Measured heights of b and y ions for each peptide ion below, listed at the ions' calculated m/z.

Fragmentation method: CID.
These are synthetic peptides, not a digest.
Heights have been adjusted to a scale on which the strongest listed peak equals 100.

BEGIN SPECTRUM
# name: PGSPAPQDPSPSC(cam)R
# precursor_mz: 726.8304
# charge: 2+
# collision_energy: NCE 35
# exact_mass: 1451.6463
| m/z | RelativeIntensity % | assignment |
| ---: | ---: | ---: |
| 242.114 | 2 | b3 |
| 335.150 | 2 | y2 |
| 339.166 | 3 | b4 |
| 410.203 | 9 | b5 |
| 473.706 | 2 | y8^2 |
| 507.256 | 2 | b6 |
| 519.234 | 7 | y4 |
| 522.232 | 20 | y9^2 |
| 557.751 | 3 | y10^2 |
| 606.266 | 21 | y5 |
| 635.315 | 6 | b7 |
| 649.793 | 10 | y12^2 |
| 678.304 | 7 | y13^2 |
| 703.319 | 100 | y6 |
| 750.342 | 61 | b8 |
| 818.346 | 8 | y7 |
| 934.427 | 4 | b10 |
| 946.405 | 1 | y8 |
| 1043.458 | 36 | y9 |
| 1114.495 | 1 | y10 |
| 1211.547 | 6 | y11 |
| 1278.542 | 2 | b13 |
END SPECTRUM

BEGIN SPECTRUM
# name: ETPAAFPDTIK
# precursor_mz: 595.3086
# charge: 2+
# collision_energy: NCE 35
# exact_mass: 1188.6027
| m/z | RelativeIntensity % | assignment |
| ---: | ---: | ---: |
| 231.098 | 2 | b2 |
| 399.187 | 1 | b4 |
| 470.225 | 6 | b5 |
| 476.271 | 1 | y4 |
| 480.263 | 100 | y9^2 |
| 530.787 | 2 | y10^2 |
| 573.324 | 36 | y5 |
| 617.293 | 3 | b6 |
| 714.346 | 4 | b7 |
| 720.393 | 31 | y6 |
| 791.430 | 5 | y7 |
| 862.467 | 2 | y8 |
| 930.420 | 1 | b9 |
| 959.520 | 9 | y9 |
| 1043.504 | 2 | b10 |
| 1060.567 | 1 | y10 |
END SPECTRUM

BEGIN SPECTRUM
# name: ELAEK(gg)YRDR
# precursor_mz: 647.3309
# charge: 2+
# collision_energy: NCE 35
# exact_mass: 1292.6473
| m/z | RelativeIntensity % | assignment |
| ---: | ---: | ---: |
| 243.134 | 4 | b2 |
| 290.146 | 7 | y2 |
| 314.171 | 1 | b3 |
| 426.228 | 63 | y5^2 |
| 443.214 | 5 | b4 |
| 490.749 | 9 | y6^2 |
| 502.762 | 1 | b7^2 |
| 526.268 | 20 | y7^2 |
| 560.275 | 2 | b8^2 |
| 582.810 | 100 | y8^2 |
| 609.310 | 5 | y4 |
| 685.352 | 2 | b5 |
| 851.448 | 2 | y5 |
| 1004.516 | 7 | b7 |
| 1119.543 | 82 | b8 |
END SPECTRUM

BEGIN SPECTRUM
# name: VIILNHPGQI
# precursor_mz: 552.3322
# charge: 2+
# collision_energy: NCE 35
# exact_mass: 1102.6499
| m/z | RelativeIntensity % | assignment |
| ---: | ---: | ---: |
| 213.160 | 38 | b2 |
| 326.244 | 28 | b3 |
| 414.235 | 29 | y4 |
| 422.756 | 2 | b8^2 |
| 439.328 | 16 | b4 |
| 446.256 | 70 | y8^2 |
| 486.785 | 34 | b9^2 |
| 502.798 | 5 | y9^2 |
| 665.337 | 47 | y6 |
| 690.430 | 24 | b6 |
| 778.421 | 52 | y7 |
| 844.504 | 2 | b8 |
| 891.505 | 100 | y8 |
| 972.562 | 6 | b9 |
| 1004.589 | 1 | y9 |
END SPECTRUM

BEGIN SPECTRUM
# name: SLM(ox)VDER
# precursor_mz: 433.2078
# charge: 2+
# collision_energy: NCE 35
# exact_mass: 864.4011
| m/z | RelativeIntensity % | assignment |
| ---: | ---: | ---: |
| 175.119 | 15 | y1 |
| 201.123 | 22 | b2 |
| 304.162 | 8 | y2 |
| 333.150 | 63 | y5^2 |
| 348.159 | 14 | b3 |
| 389.692 | 6 | y6^2 |
| 419.188 | 22 | y3 |
| 447.227 | 6 | b4 |
| 518.257 | 54 | y4 |
| 562.254 | 7 | b5 |
| 665.292 | 100 | y5 |
| 691.297 | 21 | b6 |
END SPECTRUM

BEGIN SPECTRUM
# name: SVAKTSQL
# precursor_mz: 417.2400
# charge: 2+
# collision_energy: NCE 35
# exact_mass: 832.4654
| m/z | RelativeIntensity % | assignment |
| ---: | ---: | ---: |
| 132.102 | 4 | y1 |
| 187.108 | 35 | b2 |
| 258.145 | 3 | b3 |
| 260.160 | 1 | y2 |
| 347.193 | 1 | y3 |
| 351.693 | 10 | b7^2 |
| 373.724 | 2 | y7^2 |
| 386.240 | 4 | b4 |
| 448.240 | 4 | y4 |
| 487.287 | 1 | b5 |
| 574.320 | 3 | b6 |
| 576.335 | 6 | y5 |
| 647.372 | 100 | y6 |
| 702.378 | 21 | b7 |
END SPECTRUM

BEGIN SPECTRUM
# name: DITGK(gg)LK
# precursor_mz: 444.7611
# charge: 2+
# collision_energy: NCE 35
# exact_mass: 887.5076
| m/z | RelativeIntensity % | assignment |
| ---: | ---: | ---: |
| 147.113 | 2 | y1 |
| 229.118 | 25 | b2 |
| 260.197 | 4 | y2 |
| 330.166 | 18 | b3 |
| 387.187 | 8 | b4 |
| 502.335 | 3 | y3 |
| 559.356 | 24 | y4 |
| 629.325 | 3 | b5 |
| 660.404 | 100 | y5 |
| 742.409 | 3 | b6 |
END SPECTRUM

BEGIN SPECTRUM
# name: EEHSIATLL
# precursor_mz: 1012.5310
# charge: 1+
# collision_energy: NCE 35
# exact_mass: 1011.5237
| m/z | RelativeIntensity % | assignment |
| ---: | ---: | ---: |
| 396.151 | 3 | b3 |
| 483.183 | 5 | b4 |
| 596.267 | 12 | b5 |
| 617.387 | 1 | y6 |
| 667.305 | 26 | b6 |
| 754.446 | 13 | y7 |
| 768.352 | 30 | b7 |
| 881.436 | 100 | b8 |
| 883.488 | 5 | y8 |
END SPECTRUM

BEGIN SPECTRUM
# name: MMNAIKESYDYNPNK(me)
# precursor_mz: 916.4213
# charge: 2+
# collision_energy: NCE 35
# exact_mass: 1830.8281
| m/z | RelativeIntensity % | assignment |
| ---: | ---: | ---: |
| 263.088 | 2 | b2 |
| 275.171 | 1 | y2 |
| 372.224 | 17 | y3 |
| 377.131 | 10 | b3 |
| 448.168 | 21 | b4 |
| 486.267 | 8 | y4 |
| 534.746 | 1 | b9^2 |
| 561.252 | 12 | b5 |
| 636.299 | 6 | y10^2 |
| 649.330 | 63 | y5 |
| 689.347 | 2 | b6 |
| 692.841 | 3 | y11^2 |
| 728.359 | 4 | y12^2 |
| 764.357 | 13 | y6 |
| 785.381 | 23 | y13^2 |
| 818.390 | 20 | b7 |
| 850.901 | 6 | y14^2 |
| 905.422 | 4 | b8 |
| 927.421 | 12 | y7 |
| 1014.453 | 54 | y8 |
| 1068.485 | 5 | b9 |
| 1143.495 | 85 | y9 |
| 1183.512 | 50 | b10 |
| 1271.590 | 100 | y10 |
| 1346.576 | 6 | b11 |
| 1384.674 | 18 | y11 |
| 1455.711 | 6 | y12 |
| 1460.618 | 17 | b12 |
| 1569.754 | 3 | y13 |
| 1671.714 | 2 | b14 |
END SPECTRUM

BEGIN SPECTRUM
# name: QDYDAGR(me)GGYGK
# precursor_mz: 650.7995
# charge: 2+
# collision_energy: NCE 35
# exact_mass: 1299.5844
| m/z | RelativeIntensity % | assignment |
| ---: | ---: | ---: |
| 204.134 | 4 | y2 |
| 244.093 | 2 | b2 |
| 354.693 | 1 | y7^2 |
| 367.198 | 2 | y3 |
| 390.212 | 66 | y8^2 |
| 407.156 | 6 | b3 |
| 424.219 | 4 | y4 |
| 447.725 | 7 | y9^2 |
| 481.241 | 9 | y5 |
| 522.183 | 17 | b4 |
| 529.257 | 100 | y10^2 |
| 549.236 | 2 | b10^2 |
| 577.747 | 30 | b11^2 |
| 586.770 | 14 | y11^2 |
| 593.220 | 9 | b5 |
| 708.379 | 8 | y7 |
| 779.416 | 53 | y8 |
| 820.358 | 4 | b7 |
| 877.380 | 3 | b8 |
| 894.443 | 10 | y9 |
| 934.401 | 3 | b9 |
| 1057.506 | 13 | y10 |
| 1097.465 | 7 | b10 |
| 1154.486 | 7 | b11 |
| 1172.533 | 6 | y11 |
END SPECTRUM